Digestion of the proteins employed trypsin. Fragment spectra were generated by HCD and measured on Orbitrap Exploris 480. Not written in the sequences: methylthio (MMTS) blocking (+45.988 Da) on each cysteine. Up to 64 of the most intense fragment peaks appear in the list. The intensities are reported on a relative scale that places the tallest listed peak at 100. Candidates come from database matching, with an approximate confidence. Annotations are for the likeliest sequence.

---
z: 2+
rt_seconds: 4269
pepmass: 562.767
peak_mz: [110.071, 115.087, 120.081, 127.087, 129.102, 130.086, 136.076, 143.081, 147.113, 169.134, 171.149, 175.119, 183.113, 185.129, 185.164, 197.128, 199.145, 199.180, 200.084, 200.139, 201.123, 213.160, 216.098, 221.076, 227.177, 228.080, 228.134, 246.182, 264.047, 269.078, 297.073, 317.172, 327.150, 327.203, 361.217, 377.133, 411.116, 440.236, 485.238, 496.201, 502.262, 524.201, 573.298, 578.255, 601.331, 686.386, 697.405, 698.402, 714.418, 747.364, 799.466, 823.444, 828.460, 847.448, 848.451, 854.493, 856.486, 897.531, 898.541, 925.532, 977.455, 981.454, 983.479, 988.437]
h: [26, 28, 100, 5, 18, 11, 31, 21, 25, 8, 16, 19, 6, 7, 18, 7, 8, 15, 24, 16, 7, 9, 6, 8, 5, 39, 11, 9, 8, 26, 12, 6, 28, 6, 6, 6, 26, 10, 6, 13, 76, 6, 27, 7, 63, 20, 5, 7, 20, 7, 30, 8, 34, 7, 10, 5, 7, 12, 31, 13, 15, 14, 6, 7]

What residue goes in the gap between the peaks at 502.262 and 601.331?
They sit 99.069 apart, and that matches valine (V) (residue mass 99.068).

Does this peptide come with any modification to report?
No, there is none to report.

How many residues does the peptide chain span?
9 amino acid residues.

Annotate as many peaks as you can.
y1 +R (175.119) | y4 +PTE (502.262) | y5 +V (601.331) | y6 +I (714.418) | y7 +N (828.460) | y8 +C (977.455) | b2 +FC (297.073) | b3 +N (411.116) | b4 +I (524.201) | y4-NH3 (485.238) | a2 (269.078) | NIV internal (327.203) | CNI internal (377.133) | immonium F (120.081)

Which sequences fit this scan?
1. FCNIVPTER: 99%

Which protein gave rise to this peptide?
Hepatocyte growth factor activator serine protease (Hgfac, F7ELL4), residues 312 to 320.

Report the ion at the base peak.
The ion observed at m/z 120.081 is immonium F. It represents the immonium ion of phenylalanine.

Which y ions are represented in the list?
y1, y4, y5, y6, y7 and y8.

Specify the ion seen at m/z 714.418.
The peak at m/z 714.418 is y6: the last 6 residues (IVPTER), charge 1+.